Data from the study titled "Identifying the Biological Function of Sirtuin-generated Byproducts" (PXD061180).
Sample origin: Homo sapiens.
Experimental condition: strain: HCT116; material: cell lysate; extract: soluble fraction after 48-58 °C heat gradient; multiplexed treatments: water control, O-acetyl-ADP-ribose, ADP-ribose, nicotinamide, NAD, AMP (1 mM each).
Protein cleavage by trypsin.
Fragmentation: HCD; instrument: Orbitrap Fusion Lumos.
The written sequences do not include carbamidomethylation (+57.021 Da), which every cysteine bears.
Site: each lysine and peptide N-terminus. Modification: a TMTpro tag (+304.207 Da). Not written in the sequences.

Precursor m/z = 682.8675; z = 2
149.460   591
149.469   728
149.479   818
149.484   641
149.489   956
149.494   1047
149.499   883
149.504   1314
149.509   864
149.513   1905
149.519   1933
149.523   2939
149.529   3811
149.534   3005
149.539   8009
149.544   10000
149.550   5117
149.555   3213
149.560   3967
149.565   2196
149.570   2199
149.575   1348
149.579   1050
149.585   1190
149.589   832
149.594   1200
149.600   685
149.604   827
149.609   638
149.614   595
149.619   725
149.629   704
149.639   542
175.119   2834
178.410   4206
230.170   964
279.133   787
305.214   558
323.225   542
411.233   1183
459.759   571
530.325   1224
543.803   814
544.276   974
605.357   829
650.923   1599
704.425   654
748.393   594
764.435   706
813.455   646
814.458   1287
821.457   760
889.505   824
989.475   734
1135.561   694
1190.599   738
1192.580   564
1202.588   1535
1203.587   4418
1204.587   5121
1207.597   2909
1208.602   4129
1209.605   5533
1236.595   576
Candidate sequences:
#1 ATQVNAWDR | 65%
Labelled peaks:
149.460   591 <?>
149.469   728 <?>
149.479   818 <?>
149.484   641 <?>
149.489   956 <?>
149.494   1047 <?>
149.499   883 <?>
149.504   1314 <?>
149.509   864 <?>
149.513   1905 <?>
149.519   1933 <?>
149.523   2939 <?>
149.529   3811 <?>
149.534   3005 <?>
149.539   8009 <?>
149.544   10000 <?>
149.550   5117 <?>
149.555   3213 <?>
149.560   3967 <?>
149.565   2196 <?>
149.570   2199 <?>
149.575   1348 <?>
149.579   1050 <?>
149.585   1190 <?>
149.589   832 <?>
149.594   1200 <?>
149.600   685 <?>
149.604   827 <?>
149.609   638 <?>
149.614   595 <?>
149.619   725 <?>
149.629   704 <?>
149.639   542 <?>
175.119   2834 <y1>
178.410   4206 <?>
230.170   964 <?>
279.133   787 <?>
305.214   558 <cleaved tag>
323.225   542 <?>
411.233   1183 <?>
459.759   571 <?>
530.325   1224 <?>
543.803   814 <?>
544.276   974 <?>
605.357   829 <b3>
650.923   1599 <?>
704.425   654 <b4>
748.393   594 <?>
764.435   706 <?>
813.455   646 <?>
814.458   1287 <?>
821.457   760 <?>
889.505   824 <b6>
989.475   734 <y8>
1135.561   694 <?>
1190.599   738 <?>
1192.580   564 <?>
1202.588   1535 <?>
1203.587   4418 <?>
1204.587   5121 <?>
1207.597   2909 <?>
1208.602   4129 <?>
1209.605   5533 <?>
1236.595   576 <?>